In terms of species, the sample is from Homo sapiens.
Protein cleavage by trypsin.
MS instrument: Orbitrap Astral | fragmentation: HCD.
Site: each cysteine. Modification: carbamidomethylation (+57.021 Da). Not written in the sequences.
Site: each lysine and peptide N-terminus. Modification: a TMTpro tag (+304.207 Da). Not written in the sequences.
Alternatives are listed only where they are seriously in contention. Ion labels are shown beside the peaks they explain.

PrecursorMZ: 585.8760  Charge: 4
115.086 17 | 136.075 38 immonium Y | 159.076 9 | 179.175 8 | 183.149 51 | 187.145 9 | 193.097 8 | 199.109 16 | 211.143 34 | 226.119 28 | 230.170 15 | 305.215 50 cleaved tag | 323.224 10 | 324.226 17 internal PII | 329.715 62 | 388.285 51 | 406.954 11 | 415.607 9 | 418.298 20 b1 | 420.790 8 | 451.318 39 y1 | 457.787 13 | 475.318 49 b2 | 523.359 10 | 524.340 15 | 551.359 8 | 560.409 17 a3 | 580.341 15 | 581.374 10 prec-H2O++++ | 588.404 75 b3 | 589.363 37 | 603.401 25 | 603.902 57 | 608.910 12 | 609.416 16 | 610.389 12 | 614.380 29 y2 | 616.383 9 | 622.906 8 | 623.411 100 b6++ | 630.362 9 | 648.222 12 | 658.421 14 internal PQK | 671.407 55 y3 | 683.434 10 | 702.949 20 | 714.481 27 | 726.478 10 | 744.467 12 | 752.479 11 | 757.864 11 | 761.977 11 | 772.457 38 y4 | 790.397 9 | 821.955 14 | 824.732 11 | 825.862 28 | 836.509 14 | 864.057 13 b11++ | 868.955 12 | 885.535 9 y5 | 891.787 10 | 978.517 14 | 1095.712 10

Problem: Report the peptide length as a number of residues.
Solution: Residue count: 13.

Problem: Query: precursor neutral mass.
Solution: The expression (m/z − 1.00728) × 4 evaluates to 2339.475 Da.

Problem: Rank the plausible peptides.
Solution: LGIPQKPIITGYK [99%]

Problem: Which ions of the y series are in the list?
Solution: y1, y2, y3, y4 and y5.

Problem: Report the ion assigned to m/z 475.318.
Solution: That peak, m/z 475.318, is b2: the first 2 residues (LG), charge 1+.

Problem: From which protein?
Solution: Cell adhesion molecule 3 (CADM3, Q8N126), residues 127 to 139.

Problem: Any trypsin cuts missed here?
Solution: Count: 0.